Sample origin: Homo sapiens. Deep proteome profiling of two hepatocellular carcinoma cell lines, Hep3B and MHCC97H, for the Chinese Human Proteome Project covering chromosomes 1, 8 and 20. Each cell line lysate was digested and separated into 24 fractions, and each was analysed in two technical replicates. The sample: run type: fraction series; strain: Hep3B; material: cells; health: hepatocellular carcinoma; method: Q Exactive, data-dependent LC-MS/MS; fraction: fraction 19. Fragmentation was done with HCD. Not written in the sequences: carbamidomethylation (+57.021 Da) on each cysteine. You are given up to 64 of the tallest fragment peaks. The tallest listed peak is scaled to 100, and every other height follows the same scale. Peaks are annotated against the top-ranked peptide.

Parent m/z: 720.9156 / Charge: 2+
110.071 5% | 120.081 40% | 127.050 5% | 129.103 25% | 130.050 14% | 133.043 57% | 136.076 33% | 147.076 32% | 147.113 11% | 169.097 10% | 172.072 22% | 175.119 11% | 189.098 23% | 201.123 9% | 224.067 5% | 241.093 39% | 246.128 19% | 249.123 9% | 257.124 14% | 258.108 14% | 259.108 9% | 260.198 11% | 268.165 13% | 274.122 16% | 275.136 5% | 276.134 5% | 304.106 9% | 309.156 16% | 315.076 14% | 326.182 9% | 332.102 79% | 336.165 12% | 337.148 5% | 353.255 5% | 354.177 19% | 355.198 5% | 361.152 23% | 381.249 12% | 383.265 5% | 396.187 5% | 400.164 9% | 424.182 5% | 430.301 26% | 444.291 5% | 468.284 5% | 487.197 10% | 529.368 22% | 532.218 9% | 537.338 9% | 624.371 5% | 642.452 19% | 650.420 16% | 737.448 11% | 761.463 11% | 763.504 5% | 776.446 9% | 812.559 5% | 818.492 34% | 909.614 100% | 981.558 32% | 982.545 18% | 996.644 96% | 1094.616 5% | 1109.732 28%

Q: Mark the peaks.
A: 147.113 (y1), 260.198 (y2), 430.301 (y4), 529.368 (y5), 642.452 (y6), 812.559 (y8), 909.614 (y9), 996.644 (y10), 1109.732 (y11), 172.072 (b2), 332.102 (b3), 532.218 (b5), 129.103 (y1-H2O), 315.076 (b3-NH3), 304.106 (a3), 268.165 (internal PAV), 355.198 (internal SPAV), 361.152 (internal CLS), 381.249 (internal PAVI), 383.265 (internal AVIV), 537.338 (internal PAVIVG), 133.043 (imm. C(cam))

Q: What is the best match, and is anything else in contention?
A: {"GNCLSPAVIVGLLK": 0.99}

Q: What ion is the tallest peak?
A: That peak, m/z 909.614, is y9: the last 9 residues (PAVIVGLLK), charge 1+.